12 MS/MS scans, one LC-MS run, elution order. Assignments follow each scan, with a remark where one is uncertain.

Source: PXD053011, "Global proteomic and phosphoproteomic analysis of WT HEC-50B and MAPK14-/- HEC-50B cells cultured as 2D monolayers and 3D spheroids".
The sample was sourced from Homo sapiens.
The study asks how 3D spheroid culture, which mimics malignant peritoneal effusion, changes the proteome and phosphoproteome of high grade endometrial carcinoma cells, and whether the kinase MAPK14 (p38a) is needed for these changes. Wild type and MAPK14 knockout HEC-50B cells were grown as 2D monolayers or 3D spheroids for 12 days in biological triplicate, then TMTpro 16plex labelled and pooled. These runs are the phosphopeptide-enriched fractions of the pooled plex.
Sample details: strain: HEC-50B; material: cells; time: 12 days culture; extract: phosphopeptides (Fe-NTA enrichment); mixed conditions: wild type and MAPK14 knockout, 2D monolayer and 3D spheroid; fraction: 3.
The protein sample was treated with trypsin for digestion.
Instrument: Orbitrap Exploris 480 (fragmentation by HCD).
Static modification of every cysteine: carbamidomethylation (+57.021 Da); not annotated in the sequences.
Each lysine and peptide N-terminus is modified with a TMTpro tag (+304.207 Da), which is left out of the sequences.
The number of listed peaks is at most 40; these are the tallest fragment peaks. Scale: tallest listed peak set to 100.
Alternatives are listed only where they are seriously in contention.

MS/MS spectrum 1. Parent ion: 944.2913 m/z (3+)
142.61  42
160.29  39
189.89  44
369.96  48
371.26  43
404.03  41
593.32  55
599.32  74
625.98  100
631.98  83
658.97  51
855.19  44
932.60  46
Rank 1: not identified

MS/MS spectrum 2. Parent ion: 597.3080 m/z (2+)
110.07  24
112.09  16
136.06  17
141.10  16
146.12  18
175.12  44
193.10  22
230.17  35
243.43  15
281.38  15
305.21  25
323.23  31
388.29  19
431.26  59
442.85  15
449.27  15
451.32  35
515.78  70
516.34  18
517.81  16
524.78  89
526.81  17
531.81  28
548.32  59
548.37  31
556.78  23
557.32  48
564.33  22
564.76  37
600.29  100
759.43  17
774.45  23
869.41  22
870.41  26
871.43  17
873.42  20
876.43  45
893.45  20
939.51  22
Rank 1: no reliable match

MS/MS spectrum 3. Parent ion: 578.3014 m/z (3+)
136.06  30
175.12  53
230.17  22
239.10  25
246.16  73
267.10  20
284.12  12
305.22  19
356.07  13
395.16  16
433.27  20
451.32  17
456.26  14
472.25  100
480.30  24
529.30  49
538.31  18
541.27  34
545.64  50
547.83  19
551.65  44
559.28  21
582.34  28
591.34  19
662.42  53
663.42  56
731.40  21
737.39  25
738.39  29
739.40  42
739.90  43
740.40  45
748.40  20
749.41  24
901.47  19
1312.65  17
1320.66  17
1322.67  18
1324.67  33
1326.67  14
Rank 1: QGKGDS(+79.97)PEAR
Chance of being right: 85%
Explained peaks: {"175.12": "y1", "246.16": "y2", "305.22": "tag ion", "433.27": "b1", "472.25": "y4", "541.27": "y5-H3PO4", "545.64": "precursor-H3PO4^3", "547.83": "b5^2", "582.34": "b6-H3PO4^2"}

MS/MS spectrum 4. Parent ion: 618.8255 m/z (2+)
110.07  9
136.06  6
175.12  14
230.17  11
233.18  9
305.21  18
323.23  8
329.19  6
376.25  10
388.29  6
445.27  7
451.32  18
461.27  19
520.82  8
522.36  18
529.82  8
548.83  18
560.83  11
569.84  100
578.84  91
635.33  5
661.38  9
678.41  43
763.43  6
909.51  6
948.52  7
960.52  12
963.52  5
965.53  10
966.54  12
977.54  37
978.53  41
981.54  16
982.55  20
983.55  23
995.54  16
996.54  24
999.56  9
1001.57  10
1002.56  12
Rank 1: not identified

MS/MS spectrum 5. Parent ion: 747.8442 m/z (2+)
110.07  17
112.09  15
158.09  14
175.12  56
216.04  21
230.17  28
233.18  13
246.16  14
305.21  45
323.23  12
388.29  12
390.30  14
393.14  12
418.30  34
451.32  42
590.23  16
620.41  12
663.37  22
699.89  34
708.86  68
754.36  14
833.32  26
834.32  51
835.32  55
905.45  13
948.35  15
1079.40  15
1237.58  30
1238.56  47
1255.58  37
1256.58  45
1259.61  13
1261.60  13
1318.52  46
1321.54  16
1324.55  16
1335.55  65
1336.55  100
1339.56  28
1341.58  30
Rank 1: no confident match

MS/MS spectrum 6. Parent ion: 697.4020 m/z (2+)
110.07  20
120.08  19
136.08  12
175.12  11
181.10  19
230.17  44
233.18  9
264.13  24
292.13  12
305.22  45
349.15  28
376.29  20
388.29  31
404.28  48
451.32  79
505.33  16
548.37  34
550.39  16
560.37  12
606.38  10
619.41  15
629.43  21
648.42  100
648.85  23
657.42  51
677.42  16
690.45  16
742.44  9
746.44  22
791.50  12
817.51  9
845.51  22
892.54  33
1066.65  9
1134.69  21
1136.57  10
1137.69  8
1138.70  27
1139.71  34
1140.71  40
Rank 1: VTTAS(+79.97)VK
Chance of being right: 95%
Explained peaks: {"305.22": "tag ion", "376.29": "a1", "404.28": "b1", "451.32": "y1", "505.33": "b2", "550.39": "y2", "606.38": "b3", "619.41": "y3-H3PO4", "648.42": "precursor-H3PO4^2", "677.42": "b4", "690.45": "y4-H3PO4", "746.44": "b5-H3PO4", "791.50": "y5-H3PO4", "845.51": "b6-H3PO4", "892.54": "y6-H3PO4"}

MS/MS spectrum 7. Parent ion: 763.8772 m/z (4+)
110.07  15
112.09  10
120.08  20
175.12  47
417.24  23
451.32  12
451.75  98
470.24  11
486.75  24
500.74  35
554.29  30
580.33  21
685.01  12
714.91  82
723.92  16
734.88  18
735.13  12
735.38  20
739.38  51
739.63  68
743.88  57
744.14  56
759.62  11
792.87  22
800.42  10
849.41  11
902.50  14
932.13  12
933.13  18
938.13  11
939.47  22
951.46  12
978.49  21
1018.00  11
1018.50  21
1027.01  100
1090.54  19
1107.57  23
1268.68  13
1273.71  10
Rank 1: none found

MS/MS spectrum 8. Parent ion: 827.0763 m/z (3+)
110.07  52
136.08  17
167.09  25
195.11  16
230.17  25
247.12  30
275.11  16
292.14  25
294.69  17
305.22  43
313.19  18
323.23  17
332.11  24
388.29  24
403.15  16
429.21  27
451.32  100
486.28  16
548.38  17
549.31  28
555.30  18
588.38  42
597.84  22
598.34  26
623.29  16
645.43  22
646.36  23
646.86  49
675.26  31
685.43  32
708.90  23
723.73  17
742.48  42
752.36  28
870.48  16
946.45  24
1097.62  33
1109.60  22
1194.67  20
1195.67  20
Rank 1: not identified

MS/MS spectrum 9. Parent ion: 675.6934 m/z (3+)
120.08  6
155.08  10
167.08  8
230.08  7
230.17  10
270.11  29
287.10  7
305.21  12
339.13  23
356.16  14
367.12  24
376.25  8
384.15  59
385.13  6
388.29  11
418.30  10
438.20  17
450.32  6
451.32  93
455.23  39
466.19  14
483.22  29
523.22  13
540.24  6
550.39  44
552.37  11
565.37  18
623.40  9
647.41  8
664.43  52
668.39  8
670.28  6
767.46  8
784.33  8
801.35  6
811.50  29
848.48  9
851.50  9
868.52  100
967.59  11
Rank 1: LFPADT(+79.97)SPSTATK isolated at M+1
Chance of being right: 90%
Explained peaks: {"120.08": "imm F", "305.21": "tag ion", "418.30": "b1", "451.32": "y1", "552.37": "y2", "565.37": "b2", "623.40": "y3", "848.48": "b5"}

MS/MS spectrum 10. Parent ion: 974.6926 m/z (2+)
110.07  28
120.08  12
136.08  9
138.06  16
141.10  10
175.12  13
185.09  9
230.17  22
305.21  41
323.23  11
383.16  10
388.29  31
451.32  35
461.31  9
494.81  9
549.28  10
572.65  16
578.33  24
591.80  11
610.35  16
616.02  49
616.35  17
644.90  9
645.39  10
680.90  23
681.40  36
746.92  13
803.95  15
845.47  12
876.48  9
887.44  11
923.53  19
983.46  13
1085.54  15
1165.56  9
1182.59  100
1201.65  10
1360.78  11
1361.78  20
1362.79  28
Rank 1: none found

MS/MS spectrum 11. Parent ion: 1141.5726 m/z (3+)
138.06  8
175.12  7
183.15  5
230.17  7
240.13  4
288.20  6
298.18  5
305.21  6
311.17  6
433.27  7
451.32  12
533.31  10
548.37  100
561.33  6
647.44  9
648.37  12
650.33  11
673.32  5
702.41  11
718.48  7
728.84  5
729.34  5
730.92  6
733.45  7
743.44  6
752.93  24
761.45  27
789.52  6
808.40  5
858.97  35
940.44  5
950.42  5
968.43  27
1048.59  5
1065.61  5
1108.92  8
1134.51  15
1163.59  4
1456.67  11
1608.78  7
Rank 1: QQSLPSLCSTSDPDTPLGAPST(+79.97)PGRISLR
Chance of being right: 35%
Runners-up: QQSLPSLCSTSDPDTPLGAPSTPGRIS(+79.97)LR (confidence 30%); QQSLPSLCSTSDPDTPLGAPS(+79.97)TPGRISLR (confidence 25%)
The fragments leave the site open.
Explained peaks (best match): {"175.12": "y1", "288.20": "y2", "298.18": "int(SLP)", "305.21": "tag ion", "433.27": "b1", "533.31": "y10-H3PO4^2", "561.33": "b2", "648.37": "b3", "702.41": "y14-H3PO4^2", "733.45": "a4", "743.44": "b4-H2O", "752.93": "y15-H3PO4^2", "761.45": "b4", "858.97": "y17-H3PO4^2", "1065.61": "y10-H3PO4", "1108.92": "precursor-H3PO4^3", "1163.59": "y10", "1608.78": "b12"}

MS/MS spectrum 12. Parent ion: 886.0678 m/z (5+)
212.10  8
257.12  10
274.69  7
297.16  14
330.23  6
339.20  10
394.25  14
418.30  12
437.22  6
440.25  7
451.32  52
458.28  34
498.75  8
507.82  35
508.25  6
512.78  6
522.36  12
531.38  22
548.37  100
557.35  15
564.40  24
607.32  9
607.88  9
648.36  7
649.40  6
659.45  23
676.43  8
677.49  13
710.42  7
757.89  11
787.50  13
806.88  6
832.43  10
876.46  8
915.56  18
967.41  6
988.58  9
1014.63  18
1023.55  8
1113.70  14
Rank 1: unknown